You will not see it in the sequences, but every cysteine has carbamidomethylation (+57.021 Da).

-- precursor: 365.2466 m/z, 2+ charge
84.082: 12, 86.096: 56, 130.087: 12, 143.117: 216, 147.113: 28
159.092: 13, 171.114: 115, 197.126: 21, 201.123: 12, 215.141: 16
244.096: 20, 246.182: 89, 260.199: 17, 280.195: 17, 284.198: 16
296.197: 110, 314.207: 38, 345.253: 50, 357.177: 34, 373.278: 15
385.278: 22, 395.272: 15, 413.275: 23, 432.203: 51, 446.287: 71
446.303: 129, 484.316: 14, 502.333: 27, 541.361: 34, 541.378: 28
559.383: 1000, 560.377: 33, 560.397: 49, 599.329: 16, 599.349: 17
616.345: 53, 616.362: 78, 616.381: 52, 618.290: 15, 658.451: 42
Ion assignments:
ion	m/z
y5	559.383
a2	143.117
y4	446.303
b2	171.114
internal VLT-H2O	296.197
y2	246.182
immonium L/I	86.096
y3	345.253
y6	658.451
internal VLT	314.207
y1	147.113
y5-H2O	541.378
internal VLTV	413.275
y5++	280.195
b3	284.198
y4-NH3++	215.141
b5	484.316
internal TV	201.123
y1-NH3	130.087
immonium K-NH3	84.082
Rank 1: AVLTVVK 99%
Monoisotopic mass: 728.4796 Da; Bonds covered: 6 of 6; Taxon: Homo sapiens

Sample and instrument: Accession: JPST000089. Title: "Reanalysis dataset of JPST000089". Biological source: Homo sapiens. Conditions of this sample: strain: TIG-120; material: dermal fibroblast cells. Enzyme: trypsin. Instrument used: TripleTOF 5600.